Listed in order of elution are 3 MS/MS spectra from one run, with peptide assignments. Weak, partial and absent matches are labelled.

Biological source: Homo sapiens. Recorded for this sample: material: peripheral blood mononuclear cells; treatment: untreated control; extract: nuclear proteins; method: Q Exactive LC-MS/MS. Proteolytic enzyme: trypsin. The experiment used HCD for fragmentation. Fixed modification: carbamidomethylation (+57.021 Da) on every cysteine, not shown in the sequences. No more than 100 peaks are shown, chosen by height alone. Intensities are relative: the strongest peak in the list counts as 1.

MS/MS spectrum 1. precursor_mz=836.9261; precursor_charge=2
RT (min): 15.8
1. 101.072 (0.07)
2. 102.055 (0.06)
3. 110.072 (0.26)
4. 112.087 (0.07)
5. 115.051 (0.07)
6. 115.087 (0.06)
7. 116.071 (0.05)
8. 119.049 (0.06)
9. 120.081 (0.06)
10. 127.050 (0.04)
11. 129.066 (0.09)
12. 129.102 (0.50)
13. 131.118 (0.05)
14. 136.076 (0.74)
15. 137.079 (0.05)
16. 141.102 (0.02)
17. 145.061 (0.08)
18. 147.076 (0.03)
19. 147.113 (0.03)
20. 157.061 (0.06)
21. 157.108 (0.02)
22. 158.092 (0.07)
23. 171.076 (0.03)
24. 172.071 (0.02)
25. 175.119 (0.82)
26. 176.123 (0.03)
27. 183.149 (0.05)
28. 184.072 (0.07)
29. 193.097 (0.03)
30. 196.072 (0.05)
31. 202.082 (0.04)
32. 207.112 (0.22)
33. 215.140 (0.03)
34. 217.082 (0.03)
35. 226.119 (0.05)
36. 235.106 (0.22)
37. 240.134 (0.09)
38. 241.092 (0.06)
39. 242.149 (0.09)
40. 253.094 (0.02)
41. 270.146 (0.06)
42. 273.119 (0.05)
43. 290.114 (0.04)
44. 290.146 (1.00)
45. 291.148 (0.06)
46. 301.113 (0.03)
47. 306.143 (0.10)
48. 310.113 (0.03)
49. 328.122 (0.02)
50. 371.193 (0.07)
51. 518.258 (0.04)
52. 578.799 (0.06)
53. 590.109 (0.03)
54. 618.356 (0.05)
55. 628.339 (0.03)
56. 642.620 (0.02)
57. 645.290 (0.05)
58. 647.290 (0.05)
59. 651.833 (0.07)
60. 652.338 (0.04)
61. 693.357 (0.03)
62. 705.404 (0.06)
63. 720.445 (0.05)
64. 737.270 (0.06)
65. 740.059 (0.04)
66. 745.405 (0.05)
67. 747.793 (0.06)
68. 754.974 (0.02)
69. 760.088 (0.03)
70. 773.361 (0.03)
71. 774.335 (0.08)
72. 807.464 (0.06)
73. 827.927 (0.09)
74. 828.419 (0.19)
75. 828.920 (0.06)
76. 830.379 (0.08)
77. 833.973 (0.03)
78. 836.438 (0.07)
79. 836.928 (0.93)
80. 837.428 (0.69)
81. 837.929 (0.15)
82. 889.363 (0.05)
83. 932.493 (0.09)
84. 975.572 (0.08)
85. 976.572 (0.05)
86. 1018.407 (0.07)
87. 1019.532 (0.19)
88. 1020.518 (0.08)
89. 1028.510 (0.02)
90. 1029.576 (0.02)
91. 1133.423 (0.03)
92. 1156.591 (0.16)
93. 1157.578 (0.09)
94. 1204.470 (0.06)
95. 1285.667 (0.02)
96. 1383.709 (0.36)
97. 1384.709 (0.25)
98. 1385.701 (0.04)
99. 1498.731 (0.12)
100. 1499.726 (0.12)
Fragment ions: 101.072 = Imm-Q, 110.072 = Imm-H, 112.087 = Imm-R-NH3, 147.076 = a2, 157.061 = b2-H2O, 157.108 = y1-H2O, 158.092 = y1-NH3, 175.119 = y1, 176.123 = y1 iso1, 215.140 = int. LT, 270.146 = b3-H2O, 273.119 = y2-NH3, 290.146 = y2, 291.148 = y2 iso1, 371.193 = b4-H2O, 578.799 = y9^2, 618.356 = y5, 693.357 = y11^2, 827.927 = parent-H2O^2, 828.419 = parent-NH3^2, 828.920 = parent-NH3^2 iso1, 836.928 = parent^2, 837.428 = parent^2 iso1, 837.929 = parent^2 iso2, 932.493 = y7, 1019.532 = y8, 1156.591 = y9, 1383.709 = b12, 1384.709 = b12 iso1, 1385.701 = b12 iso2, 1498.731 = b13, 1499.726 = b13 iso1
Best candidate: SSLTQHSWQSLKDR (prob. 99%)
Mass error: +2.8 ppm
Matched intensity: 56%

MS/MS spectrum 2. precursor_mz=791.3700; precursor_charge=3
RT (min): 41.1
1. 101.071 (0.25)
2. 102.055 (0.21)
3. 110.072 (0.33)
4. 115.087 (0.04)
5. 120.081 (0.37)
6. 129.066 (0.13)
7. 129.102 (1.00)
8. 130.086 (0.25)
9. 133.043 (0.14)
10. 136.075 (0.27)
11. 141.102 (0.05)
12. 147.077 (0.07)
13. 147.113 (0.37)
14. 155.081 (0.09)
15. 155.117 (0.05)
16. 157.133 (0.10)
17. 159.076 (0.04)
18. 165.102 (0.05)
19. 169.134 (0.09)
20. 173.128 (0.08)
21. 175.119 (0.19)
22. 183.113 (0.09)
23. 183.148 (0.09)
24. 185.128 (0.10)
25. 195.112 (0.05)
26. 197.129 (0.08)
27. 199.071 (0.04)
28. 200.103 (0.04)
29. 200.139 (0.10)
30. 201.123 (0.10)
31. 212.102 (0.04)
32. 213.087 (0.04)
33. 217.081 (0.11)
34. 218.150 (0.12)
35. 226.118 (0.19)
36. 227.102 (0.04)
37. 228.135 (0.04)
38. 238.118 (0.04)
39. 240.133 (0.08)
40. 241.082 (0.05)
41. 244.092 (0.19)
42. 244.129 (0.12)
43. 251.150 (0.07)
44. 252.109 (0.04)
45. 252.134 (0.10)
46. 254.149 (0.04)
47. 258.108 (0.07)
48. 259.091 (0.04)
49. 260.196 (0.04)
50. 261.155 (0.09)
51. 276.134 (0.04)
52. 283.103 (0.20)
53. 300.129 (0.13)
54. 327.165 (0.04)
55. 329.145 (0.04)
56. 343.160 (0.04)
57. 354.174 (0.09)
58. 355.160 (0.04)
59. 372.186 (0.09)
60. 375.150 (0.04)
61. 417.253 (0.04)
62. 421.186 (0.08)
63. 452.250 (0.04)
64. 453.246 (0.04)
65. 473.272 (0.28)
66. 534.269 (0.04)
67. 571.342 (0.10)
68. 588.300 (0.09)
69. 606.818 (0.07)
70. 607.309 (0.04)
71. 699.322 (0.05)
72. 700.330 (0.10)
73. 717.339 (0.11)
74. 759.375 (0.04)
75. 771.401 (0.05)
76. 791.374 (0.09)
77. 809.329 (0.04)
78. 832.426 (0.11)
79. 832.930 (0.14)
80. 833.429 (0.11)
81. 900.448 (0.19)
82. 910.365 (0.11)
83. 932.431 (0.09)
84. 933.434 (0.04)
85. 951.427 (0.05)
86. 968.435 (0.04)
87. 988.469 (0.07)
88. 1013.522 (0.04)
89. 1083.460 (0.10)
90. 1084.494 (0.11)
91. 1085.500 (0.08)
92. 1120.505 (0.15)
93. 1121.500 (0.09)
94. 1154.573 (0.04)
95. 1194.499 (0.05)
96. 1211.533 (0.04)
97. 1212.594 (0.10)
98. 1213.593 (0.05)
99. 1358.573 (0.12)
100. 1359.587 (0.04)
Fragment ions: 101.071 = Imm-Q, 102.055 = Imm-E, 110.072 = Imm-H, 120.081 = Imm-F, 129.102 = y1-H2O, 130.086 = y1-NH3, 147.113 = y1, 200.139 = y2-H2O, 201.123 = y2-NH3, 218.150 = y2, 226.118 = b2-H2O, 227.102 = b2-NH3, 228.135 = y5-H2O^2, 244.129 = b2, 327.165 = int. GPTA, 329.145 = int. AQE, 343.160 = int. DQV, 354.174 = b3-H2O, 355.160 = b3-NH3, 372.186 = b3, 453.246 = b4-H2O, 473.272 = y5, 588.300 = y6, 699.322 = y7-H2O, 700.330 = y7-H2O iso1, 717.339 = y7, 759.375 = b13^2, 771.401 = b7, 900.448 = b8, 951.427 = y9-NH3, 968.435 = y9, 1013.522 = b9, 1083.460 = y10, 1194.499 = y11-NH3, 1211.533 = y11, 1358.573 = y12, 1359.587 = y12 iso1
Best candidate: KDQVTAQEIFQDNHEDGPTAK via the M+1 peak (prob. 45%); or KDQVTAQEIFQ[+0.9840]DNHEDGPTAK (prob. 40%)

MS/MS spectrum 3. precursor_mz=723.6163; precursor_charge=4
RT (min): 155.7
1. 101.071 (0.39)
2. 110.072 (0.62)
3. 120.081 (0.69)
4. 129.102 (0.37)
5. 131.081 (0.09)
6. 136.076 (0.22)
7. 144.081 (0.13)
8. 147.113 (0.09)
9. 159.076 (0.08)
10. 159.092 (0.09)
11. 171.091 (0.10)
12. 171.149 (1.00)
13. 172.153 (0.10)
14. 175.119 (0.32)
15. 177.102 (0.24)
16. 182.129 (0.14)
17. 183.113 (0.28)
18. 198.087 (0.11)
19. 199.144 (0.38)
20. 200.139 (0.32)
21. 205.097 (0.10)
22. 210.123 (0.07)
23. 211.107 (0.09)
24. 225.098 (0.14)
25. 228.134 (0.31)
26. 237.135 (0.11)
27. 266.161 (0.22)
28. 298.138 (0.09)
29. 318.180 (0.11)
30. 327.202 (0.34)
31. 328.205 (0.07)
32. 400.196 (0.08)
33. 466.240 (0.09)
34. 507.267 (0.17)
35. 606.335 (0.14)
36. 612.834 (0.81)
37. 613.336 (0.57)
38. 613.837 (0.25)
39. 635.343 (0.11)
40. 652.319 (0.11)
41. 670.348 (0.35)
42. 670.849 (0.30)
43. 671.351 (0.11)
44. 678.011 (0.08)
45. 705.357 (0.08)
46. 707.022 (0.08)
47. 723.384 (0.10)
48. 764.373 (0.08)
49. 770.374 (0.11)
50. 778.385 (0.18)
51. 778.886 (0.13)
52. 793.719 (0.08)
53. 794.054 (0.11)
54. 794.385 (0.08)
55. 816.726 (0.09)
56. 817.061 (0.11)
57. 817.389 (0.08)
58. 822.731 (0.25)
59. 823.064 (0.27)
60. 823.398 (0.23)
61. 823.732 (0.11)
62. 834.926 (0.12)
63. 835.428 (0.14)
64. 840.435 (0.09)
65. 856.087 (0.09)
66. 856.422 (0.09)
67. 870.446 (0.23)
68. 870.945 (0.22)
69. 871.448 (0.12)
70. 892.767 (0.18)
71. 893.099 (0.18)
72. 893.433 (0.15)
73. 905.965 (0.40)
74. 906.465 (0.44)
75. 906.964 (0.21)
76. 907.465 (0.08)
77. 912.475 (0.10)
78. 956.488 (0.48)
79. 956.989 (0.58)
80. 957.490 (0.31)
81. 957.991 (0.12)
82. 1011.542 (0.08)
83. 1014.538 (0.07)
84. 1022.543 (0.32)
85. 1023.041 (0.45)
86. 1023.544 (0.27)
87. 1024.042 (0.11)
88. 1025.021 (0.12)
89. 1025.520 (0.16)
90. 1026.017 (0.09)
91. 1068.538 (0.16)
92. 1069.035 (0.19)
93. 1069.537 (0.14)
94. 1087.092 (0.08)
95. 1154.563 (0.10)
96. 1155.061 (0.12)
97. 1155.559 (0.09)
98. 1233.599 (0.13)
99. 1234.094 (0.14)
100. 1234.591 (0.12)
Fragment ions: 101.071 = Imm-Q, 110.072 = Imm-H, 120.081 = Imm-F, 131.081 = int. SA-CO, 159.076 = int. SA, 159.092 = Imm-W, 171.149 = a2, 172.153 = a2 iso1, 175.119 = y1, 199.144 = b2, 200.139 = int. VQ-CO, 225.098 = int. SH, 228.134 = int. VQ, 327.202 = b3, 328.205 = b3 iso1, 466.240 = y4, 612.834 = y10^2, 613.336 = y10^2 iso1, 613.837 = y10^2 iso2, 652.319 = y5, 670.348 = y11^2, 670.849 = y11^2 iso1, 671.351 = y11^2 iso2, 778.385 = y13^2, 778.886 = y13^2 iso1, 793.719 = y22^3, 794.054 = y22^3 iso1, 794.385 = y22^3 iso2, 822.731 = y23^3, 823.064 = y23^3 iso1, 823.398 = y23^3 iso2, 823.732 = y23^3 iso3, 834.926 = y14^2, 835.428 = y14^2 iso1, 870.446 = y15^2, 870.945 = y15^2 iso1, 871.448 = y15^2 iso2, 905.965 = y16^2, 906.465 = y16^2 iso1, 906.964 = y16^2 iso2, 907.465 = y16^2 iso3, 912.475 = y7, 956.488 = y17^2, 956.989 = y17^2 iso1, 957.490 = y17^2 iso2, 957.991 = y17^2 iso3, 1011.542 = y8, 1025.021 = y18^2, 1025.520 = y18^2 iso1, 1026.017 = y18^2 iso2, 1068.538 = y19^2, 1069.035 = y19^2 iso1, 1069.537 = y19^2 iso2, 1154.563 = y21^2, 1155.061 = y21^2 iso1, 1155.559 = y21^2 iso2, 1233.599 = y23^2, 1234.094 = y23^2 iso1, 1234.591 = y23^2 iso2
Best candidate: VVQVSAGDSHTAALTDDGRVFLWGSFR (prob. 99%)
Mass error: -0.0 ppm
Matched intensity: 71%